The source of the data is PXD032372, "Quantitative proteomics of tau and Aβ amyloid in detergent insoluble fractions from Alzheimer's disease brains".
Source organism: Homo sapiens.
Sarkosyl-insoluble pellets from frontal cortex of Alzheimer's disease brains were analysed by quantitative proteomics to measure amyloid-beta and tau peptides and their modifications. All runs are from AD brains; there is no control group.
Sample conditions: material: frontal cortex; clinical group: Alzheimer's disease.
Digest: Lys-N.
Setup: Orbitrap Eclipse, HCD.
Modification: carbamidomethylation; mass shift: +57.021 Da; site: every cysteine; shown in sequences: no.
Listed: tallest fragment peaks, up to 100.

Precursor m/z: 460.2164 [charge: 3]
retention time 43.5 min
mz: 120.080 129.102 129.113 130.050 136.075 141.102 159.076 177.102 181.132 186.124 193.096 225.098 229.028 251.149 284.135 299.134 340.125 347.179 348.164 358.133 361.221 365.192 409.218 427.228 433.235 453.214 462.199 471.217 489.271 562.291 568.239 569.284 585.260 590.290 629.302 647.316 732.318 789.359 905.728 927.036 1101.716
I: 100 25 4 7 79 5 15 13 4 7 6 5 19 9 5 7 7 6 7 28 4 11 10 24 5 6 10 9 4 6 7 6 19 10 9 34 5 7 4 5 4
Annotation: y3 +HSD at 358.133; y4 +L at 471.217; y5 +N at 585.260; y6 +F at 732.318; y7 +G at 789.359; b2 +KG at 186.124; b5 +PSG at 427.228; b6 +Y at 590.290; b7 +G at 647.316; y3-H2O at 340.125; y4-H2O at 453.214; y5-NH3 at 568.239; y5-H2O++ at 284.135; b5-H2O at 409.218; b7-H2O at 629.302; HS internal at 225.098; LH internal at 251.149; GPSG internal at 299.134; NLH internal at 365.192; PSGYG internal at 462.199; imm F at 120.080; imm Y at 136.075
Suggested sequence: KGPSGYGFNLHSD (confidence 0.99)
Modified residues: none; Precursor mass error: -2.9 ppm; Cleavages seen: 7 of 12; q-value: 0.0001; Taxon: Homo sapiens; Measured neutral mass: 1377.627 Da